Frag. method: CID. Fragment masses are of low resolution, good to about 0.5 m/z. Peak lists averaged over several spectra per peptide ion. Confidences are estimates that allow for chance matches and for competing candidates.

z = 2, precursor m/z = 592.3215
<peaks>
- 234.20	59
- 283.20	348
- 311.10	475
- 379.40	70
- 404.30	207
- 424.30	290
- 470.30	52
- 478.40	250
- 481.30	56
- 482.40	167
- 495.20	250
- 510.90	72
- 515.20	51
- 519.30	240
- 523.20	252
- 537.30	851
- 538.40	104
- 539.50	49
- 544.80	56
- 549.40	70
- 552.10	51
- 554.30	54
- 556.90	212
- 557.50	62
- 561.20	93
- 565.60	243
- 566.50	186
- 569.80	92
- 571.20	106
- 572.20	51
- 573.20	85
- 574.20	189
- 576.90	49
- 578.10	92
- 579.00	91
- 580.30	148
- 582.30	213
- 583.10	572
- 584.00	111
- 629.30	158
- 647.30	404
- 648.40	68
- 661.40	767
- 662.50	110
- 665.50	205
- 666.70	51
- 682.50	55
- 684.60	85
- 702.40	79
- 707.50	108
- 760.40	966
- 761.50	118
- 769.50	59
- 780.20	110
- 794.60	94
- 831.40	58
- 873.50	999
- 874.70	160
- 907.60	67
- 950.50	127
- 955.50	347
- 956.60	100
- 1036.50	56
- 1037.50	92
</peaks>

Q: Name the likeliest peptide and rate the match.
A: FYIVAADGLSK, 99%

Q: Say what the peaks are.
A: 873.50 y9 | 760.40 y8 | 661.40 y7 | 583.10 prec-18^2 | 311.10 b2 | 647.30 b6-18 | 283.20 a2 | 424.30 b3 | 523.20 b4 | 519.30 y5 | 404.30 y4 | 665.50 b6 | 950.50 b9 | 761.50 y8 13C | 662.50 y7 13C | 1037.50 b10 | 234.20 y2 | 1036.50 y10

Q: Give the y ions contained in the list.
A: y2, y4, y5, y7, y8, y9 and y10.

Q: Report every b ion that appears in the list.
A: b2, b3, b4, b6, b9 and b10.